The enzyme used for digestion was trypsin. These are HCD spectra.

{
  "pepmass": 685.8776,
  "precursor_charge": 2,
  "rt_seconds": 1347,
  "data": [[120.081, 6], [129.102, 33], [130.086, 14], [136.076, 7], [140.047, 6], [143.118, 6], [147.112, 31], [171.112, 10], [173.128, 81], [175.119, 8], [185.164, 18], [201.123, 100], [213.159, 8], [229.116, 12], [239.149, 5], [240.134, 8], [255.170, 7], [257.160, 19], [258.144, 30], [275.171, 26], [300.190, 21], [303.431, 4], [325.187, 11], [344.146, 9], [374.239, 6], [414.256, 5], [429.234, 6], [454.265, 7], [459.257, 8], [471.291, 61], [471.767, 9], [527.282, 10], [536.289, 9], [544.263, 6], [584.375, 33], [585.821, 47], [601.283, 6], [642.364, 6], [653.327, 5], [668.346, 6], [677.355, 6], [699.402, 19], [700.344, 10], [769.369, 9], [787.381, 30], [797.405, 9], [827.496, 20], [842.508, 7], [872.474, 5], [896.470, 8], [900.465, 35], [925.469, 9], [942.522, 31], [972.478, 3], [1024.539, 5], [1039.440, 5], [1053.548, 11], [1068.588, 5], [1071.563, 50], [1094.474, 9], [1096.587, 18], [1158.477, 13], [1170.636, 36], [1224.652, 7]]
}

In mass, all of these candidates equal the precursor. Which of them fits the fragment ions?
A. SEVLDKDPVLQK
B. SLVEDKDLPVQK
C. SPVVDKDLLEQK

The answer is SLVEDKDLPVQK, option B. Tally of matched b and y ions: 14 for A, 23 for B and 5 for C.

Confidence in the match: confident
What each peak is: 147.11 = y1; 275.17 = y2; 374.24 = y3; 471.29 = y4; 584.38 = y5; 699.40 = y6; 827.50 = y7; 414.26 = y7 2+; 942.52 = y8; 471.77 = y8 2+; 1071.56 = y9; 536.29 = y9 2+; 1170.64 = y10; 585.82 = y10 2+; 642.36 = y11 2+; 201.12 = b2; 300.19 = b3; 429.23 = b4; 544.26 = b5; 787.38 = b7; 900.47 = b8; 1096.59 = b10; 1224.65 = b11; 129.10 = y1-H2O; 130.09 = y1-NH3; 257.16 = y2-H2O; 258.14 = y2-NH3; 454.27 = y4-NH3; 1053.55 = y9-H2O; 527.28 = y9-H2O 2+; 769.37 = b7-H2O; 173.13 = a2; 872.47 = a8; 1068.59 = a10; 185.16 = internal-LV-CO; 213.16 = internal-LV; 229.12 = internal-VE; 325.19 = internal-PVQ; 344.15 = internal-VED